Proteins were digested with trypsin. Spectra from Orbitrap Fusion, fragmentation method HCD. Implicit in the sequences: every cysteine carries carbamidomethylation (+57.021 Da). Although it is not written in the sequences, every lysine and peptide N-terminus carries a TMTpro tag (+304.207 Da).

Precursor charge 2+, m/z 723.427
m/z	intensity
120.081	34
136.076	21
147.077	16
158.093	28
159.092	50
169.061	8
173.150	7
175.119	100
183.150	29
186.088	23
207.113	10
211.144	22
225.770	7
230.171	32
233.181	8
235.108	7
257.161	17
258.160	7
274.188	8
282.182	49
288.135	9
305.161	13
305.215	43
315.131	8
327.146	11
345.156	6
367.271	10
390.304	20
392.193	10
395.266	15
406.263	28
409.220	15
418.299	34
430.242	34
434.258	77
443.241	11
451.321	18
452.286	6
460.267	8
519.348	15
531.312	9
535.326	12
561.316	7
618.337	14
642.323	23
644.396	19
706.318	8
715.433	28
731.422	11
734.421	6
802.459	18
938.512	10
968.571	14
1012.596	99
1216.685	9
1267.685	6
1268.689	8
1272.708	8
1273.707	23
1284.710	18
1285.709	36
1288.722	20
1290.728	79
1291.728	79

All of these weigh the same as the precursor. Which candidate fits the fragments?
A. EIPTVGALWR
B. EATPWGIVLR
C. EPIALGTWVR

C, that is, EPIALGTWVR.

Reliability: 99%
Peak assignments:
y1: 175.119
y2: 274.188
y3: 460.267
y4: 561.316
y5: 618.337
y6: 731.422
y7: 802.459
y9: 1012.596
b1: 434.258
b2: 531.312
b3: 644.396
b4: 715.433
y1-NH3: 158.093
y2-NH3: 257.161
y3-NH3: 443.241
b7-H2O: 968.571
a1: 406.263
int(PIA): 282.182
int(GTW-H2O): 327.146
int(GTW): 345.156
int(PIAL): 395.266
int(PIALG): 452.286
Imm-W: 159.092
tag ion: 305.215